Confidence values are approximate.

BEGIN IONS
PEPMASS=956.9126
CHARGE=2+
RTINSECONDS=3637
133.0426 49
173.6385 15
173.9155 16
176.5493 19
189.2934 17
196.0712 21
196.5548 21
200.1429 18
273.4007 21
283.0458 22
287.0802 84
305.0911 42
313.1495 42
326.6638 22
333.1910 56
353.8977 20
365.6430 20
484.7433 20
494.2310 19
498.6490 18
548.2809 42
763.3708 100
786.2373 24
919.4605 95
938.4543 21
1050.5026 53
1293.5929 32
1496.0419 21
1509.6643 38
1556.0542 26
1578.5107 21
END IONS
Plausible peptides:
1. GSC[Carbamidomethyl]VSENEMGVGGTSQWK: 90%
Modifications: carbamidomethylation on C3; Precursor mass error: +0.8 ppm; Matched intensity: 57%; Bonds covered: 8 of 17; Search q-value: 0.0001; From protein: Protein transport protein SEC23 (SEC23B, A0A671TXD4); Residues: 435-452; Measured neutral mass: 1911.811 Da
Assigned peaks:
| m/z | ion |
|---|---|
| 133.0426 | immonium C(cam) |
| 287.0802 | b3-H2O |
| 305.0911 | b3 |
| 333.1910 | y2 |
| 548.2809 | y4 |
| 763.3708 | y7 |
| 919.4605 | y9 |
| 1050.5026 | y10 |
| 1293.5929 | y12 |
| 1509.6643 | y14 |

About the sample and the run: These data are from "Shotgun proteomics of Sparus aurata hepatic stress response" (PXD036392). The sample material stems from Sparus aurata. Experimental condition: material: liver; trial: net handling; time: 45 days. The digestion used trypsin. These spectra were measured on Q Exactive.